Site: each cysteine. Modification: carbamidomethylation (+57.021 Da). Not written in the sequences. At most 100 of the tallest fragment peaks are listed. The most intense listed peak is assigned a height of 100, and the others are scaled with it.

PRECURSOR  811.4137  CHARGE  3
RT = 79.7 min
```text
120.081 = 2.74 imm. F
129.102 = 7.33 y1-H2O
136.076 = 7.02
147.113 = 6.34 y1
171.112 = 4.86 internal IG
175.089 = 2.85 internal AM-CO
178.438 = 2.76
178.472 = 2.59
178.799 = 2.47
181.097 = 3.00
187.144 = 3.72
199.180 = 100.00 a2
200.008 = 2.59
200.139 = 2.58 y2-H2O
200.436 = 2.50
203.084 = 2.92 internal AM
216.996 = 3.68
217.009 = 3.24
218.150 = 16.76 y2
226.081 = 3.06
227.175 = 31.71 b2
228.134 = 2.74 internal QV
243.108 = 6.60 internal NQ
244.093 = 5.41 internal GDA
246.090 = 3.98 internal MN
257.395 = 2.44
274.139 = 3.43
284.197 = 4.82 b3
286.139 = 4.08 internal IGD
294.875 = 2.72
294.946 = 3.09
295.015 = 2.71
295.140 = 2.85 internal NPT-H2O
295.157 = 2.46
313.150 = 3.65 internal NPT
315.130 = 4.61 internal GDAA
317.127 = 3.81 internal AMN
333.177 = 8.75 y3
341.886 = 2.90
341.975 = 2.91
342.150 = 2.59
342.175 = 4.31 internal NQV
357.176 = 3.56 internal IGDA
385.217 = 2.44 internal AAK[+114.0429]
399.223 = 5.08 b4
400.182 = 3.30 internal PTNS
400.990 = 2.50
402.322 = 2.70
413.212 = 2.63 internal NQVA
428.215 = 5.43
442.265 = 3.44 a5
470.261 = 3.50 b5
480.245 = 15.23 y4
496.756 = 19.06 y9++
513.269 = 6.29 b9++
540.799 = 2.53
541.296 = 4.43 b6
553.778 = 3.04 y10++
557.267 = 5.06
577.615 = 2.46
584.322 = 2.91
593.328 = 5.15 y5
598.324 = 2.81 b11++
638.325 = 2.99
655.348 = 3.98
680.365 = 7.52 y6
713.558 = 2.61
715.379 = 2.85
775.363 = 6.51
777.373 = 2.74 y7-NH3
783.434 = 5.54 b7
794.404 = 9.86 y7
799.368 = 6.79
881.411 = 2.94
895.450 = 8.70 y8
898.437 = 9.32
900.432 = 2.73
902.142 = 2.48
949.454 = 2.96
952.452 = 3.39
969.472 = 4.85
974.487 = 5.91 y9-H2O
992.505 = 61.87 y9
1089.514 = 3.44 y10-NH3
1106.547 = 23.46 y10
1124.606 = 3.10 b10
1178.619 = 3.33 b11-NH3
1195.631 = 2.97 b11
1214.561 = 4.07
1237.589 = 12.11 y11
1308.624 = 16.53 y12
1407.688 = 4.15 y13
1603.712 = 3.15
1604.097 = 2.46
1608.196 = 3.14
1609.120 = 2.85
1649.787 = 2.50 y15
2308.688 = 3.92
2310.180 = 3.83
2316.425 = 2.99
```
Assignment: LIGDAAK[+114.0429]NQVAMNPTNSIFDAK - 99%
Calculated monoisotopic mass: 2431.2166 Da; Error: +1.1 ppm; Share of listed intensity explained: 75%; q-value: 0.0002; From protein: Transcriptional coregulator SSA1 (A0A0F7SQV1); Taxon: Phaffia rhodozyma; Observed mass: 2431.219 Da; Residues the ladder does not order: N8-Q9

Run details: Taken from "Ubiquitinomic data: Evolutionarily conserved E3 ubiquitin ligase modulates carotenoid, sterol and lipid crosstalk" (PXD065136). Species sampled: Phaffia rhodozyma. The sample: strain: CBS 6938; genotype: wild type; material: cells; time: 12 h culture; extract: K-ε-GG ubiquitin remnant peptide enrichment. Enzyme: trypsin. The peptide ions were fragmented by HCD; the mass spectrometer was Q Exactive HF-X.